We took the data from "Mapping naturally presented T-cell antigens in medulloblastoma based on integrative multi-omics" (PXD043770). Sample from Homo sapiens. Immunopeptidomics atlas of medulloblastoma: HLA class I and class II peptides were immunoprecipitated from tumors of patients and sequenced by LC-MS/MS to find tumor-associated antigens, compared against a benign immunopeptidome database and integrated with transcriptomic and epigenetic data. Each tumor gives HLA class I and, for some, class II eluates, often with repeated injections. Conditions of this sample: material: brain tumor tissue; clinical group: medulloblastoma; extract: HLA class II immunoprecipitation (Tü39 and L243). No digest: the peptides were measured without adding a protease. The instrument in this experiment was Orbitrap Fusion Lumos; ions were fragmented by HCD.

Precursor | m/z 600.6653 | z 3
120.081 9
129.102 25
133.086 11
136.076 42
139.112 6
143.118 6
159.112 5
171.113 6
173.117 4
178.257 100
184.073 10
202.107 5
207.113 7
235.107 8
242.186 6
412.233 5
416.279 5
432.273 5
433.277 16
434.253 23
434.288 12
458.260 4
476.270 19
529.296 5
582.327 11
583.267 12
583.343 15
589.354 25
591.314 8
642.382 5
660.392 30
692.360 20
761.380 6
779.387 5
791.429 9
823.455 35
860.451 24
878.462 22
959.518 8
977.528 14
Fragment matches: Imm-Y = 136.076, a2+ = 143.118, b2+ = 171.113, internal YA-CO = 207.113, internal YA = 235.107, internal LK = 242.186, y7++ = 412.233, y4-H2O+ = 458.260, y4+ = 476.270, y5+ = 589.354, y6-H2O+ = 642.382, y6+ = 660.392, b6+ = 692.360, b7+ = 791.429, y7+ = 823.455, b8-H2O+ = 860.451, b8+ = 878.462, b9-H2O+ = 959.518, b9+ = 977.528
Peptide matches:
1. VATKYEVSVYALKDTL	0.99
Modified residues: none
Molecular formula: C83H134N18O26
Mass error: +1.3 ppm
Backbone bonds with an ion: 8 of 15
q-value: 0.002
Protein match: Fibronectin (FN1, P02751)
Taxon: Homo sapiens
Observed mass: 1798.974 Da